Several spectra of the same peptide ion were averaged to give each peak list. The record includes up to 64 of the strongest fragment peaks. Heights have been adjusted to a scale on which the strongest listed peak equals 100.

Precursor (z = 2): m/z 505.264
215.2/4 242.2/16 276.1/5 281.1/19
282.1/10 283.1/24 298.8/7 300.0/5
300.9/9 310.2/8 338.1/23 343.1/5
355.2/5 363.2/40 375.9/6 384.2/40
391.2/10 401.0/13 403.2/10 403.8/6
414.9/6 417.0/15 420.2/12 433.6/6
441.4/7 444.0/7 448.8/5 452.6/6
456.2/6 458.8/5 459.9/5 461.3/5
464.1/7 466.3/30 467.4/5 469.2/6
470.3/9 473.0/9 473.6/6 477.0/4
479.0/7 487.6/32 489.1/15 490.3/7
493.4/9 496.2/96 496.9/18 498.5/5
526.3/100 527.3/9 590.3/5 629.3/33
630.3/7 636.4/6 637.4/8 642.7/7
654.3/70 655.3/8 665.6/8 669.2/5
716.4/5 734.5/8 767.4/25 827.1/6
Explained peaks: 276.1 -> y2 +EK, 363.2 -> y3 +S, 526.3 -> y4 +Y, 654.3 -> y5 +Q, 767.4 -> y6 +I, 384.2 -> y6²⁺, 734.5 -> b6, 636.4 -> y5-H2O, 338.1 -> b3-H2O, 466.3 -> b4-H2O, 629.3 -> b5-H2O, 716.4 -> b6-H2O, 215.2 -> a2, 496.2 -> precursor-H2O²⁺, 527.3 -> y4+i, 655.3 -> y5+i
Potential peptides:
1. EIIQYSEK, 99%
Mods: none; Formula: C45H72N10O16; Monoisotopic mass: 1008.5128 Da; Share of listed intensity explained: 54%; Bond coverage: 5 of 7; Protein match: Uncharacterized N-acetyltransferase C1271.07c (SPBC1271.07c, O94340); Protein positions: 107-114; Residues the ladder does not order: E1-I2, E7-K8

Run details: Taxonomy: Schizosaccharomyces pombe. Fragmentation technique: CID. Low-resolution MS/MS; allow 0.5 m/z on fragment masses.